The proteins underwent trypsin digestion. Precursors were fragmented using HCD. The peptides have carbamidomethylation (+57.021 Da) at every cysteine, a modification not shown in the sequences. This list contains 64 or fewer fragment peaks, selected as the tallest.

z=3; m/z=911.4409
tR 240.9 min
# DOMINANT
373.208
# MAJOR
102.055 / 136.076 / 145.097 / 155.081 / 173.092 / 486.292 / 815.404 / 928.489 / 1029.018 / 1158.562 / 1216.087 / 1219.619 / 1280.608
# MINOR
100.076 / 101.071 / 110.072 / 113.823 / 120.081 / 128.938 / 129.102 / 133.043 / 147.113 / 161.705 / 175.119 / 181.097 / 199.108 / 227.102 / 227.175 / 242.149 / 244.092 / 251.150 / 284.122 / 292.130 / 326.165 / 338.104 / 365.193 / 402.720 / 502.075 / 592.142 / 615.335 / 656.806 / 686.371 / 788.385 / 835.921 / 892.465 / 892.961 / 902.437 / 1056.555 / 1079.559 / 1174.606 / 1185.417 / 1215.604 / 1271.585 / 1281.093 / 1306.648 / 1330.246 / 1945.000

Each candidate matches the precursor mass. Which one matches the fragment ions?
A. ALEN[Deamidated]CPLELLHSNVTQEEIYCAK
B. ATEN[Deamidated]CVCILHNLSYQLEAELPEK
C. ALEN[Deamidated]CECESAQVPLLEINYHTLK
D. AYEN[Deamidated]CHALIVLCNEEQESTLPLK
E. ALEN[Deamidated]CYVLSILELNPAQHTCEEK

B.

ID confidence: 95%
Ion assignments: {"101.07": "Imm-Q", "102.06": "Imm-E", "110.07": "Imm-H", "129.10": "y1-H2O+", "133.04": "Imm-C(cam)", "136.08": "Imm-Y", "145.10": "a2+", "147.11": "y1+", "155.08": "b2-H2O+", "173.09": "b2+", "199.11": "int PE-CO", "227.10": "int PE", "227.18": "int IL", "242.15": "int QL", "251.15": "int LH", "284.12": "b3-H2O+", "292.13": "int YQ", "365.19": "int LHN", "373.21": "y3+", "486.29": "y4+", "615.34": "y5+", "686.37": "y6+", "815.40": "y7+", "835.92": "y14++", "892.47": "y15++", "892.96": "y15++ isotope", "928.49": "y8+", "1029.02": "y17++", "1056.56": "y9+", "1158.56": "y19++", "1216.09": "y20++", "1219.62": "y10+", "1271.59": "y21-H2O++", "1280.61": "y21++", "1306.65": "y11+"}